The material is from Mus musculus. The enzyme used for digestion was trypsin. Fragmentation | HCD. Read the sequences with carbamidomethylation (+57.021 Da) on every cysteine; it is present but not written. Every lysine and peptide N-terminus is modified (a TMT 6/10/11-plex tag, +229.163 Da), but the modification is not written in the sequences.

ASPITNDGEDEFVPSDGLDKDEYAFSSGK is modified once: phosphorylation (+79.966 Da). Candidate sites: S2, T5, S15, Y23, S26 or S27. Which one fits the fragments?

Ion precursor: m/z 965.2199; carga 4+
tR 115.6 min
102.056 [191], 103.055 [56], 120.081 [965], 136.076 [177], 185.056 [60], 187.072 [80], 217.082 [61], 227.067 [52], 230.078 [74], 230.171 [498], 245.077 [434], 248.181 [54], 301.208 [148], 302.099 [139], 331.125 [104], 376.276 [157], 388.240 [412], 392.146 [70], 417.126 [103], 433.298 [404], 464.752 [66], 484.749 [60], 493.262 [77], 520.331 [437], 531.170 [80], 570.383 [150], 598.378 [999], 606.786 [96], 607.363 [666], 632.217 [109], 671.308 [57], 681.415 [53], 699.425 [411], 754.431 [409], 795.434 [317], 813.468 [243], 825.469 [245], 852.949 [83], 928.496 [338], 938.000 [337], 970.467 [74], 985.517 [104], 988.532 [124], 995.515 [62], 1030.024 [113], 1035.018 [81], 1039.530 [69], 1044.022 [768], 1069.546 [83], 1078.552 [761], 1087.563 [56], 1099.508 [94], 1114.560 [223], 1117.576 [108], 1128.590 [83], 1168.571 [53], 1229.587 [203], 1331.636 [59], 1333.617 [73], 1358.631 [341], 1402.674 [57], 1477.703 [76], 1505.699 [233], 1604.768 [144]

Localized to S15: ASPITNDGEDEFVPS[Phospho]DGLDKDEYAFSSGK. y10++ at 795.434, y13++ at 938.000 and y7 at 988.532 will fit S15 but will not fit Y23. Looking at b5 at 699.425, b7 at 928.496 and b11 at 1358.631, the match is with S15, not with T5. y4 at 607.363, y5 at 754.431 and y13++ at 938.000: consistent with S15, not with S26.

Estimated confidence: 0.99
Annotated peaks: 102.056 -> imm E, 120.081 -> imm F, 136.076 -> imm Y, 187.072 -> int. GE, 217.082 -> int. ED-CO, 227.067 -> int. ED-H2O, 230.078 -> int. ND, 230.171 -> whole tag, 245.077 -> int. ED, 301.208 -> b1, 302.099 -> int. DGE, 331.125 -> int. TND, 376.276 -> y1, 388.240 -> b2, 392.146 -> int. DEF, 417.126 -> int. DGED, 433.298 -> y2, 520.331 -> y3, 570.383 -> a4, 598.378 -> b4, 607.363 -> y4, 681.415 -> b5-H2O, 699.425 -> b5, 754.431 -> y5, 795.434 -> y10++, 813.468 -> b6, 825.469 -> y6, 852.949 -> y11++, 928.496 -> b7, 938.000 -> y13++, 985.517 -> b8, 988.532 -> y7, 995.515 -> y14++, 1030.024 -> y15-H3PO4++, 1078.552 -> y16-H3PO4++, 1114.560 -> b9, 1117.576 -> y8, 1168.571 -> y17-NH3++, 1229.587 -> b10, 1358.631 -> b11, 1477.703 -> a12, 1505.699 -> b12, 1604.768 -> b13